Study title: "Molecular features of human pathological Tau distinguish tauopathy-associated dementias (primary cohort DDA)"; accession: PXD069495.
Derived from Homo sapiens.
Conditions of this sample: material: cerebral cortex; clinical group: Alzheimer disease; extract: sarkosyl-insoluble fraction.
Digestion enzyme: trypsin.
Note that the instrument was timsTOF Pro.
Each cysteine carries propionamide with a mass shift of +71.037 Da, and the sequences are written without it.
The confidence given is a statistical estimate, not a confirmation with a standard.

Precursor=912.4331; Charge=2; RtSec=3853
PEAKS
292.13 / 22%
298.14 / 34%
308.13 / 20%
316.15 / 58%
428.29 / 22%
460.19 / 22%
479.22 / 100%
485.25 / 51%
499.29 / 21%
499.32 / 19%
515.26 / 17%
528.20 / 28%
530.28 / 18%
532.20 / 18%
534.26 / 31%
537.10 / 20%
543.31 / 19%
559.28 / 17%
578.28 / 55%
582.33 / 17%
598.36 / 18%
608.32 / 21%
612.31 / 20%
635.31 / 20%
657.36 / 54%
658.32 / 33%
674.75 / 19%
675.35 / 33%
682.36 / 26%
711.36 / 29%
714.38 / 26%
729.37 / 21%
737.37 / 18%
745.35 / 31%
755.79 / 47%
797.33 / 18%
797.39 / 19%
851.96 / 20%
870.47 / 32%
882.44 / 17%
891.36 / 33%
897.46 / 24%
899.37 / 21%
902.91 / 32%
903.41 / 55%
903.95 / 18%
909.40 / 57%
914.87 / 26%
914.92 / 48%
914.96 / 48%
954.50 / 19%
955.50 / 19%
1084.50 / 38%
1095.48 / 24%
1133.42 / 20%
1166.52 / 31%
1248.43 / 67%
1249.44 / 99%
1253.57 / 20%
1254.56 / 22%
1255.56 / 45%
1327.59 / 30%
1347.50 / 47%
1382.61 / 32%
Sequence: LGTAVESAWGDEQSAFR [highly likely, 90%]
Calculated mass: 1822.8486 Da
Precursor error: +1.7 ppm
Intensity explained: 18%
Backbone bonds with an ion: 7 of 16
From protein: Gap junction alpha-1 protein (GJA1, P17302)
Residues: 37-53
Neutral mass: 1822.852 Da
Cleavage: one end was not made by the enzyme
Marked peaks:
608.32  y5
737.37  y6
909.40  y8
1095.48  y9
1166.52  y10
1253.57  y11
1382.61  y12
729.37  b8
711.36  b8-H2O
897.46  b9-H2O
1327.59  b13-NH3
903.41  prec-H2O++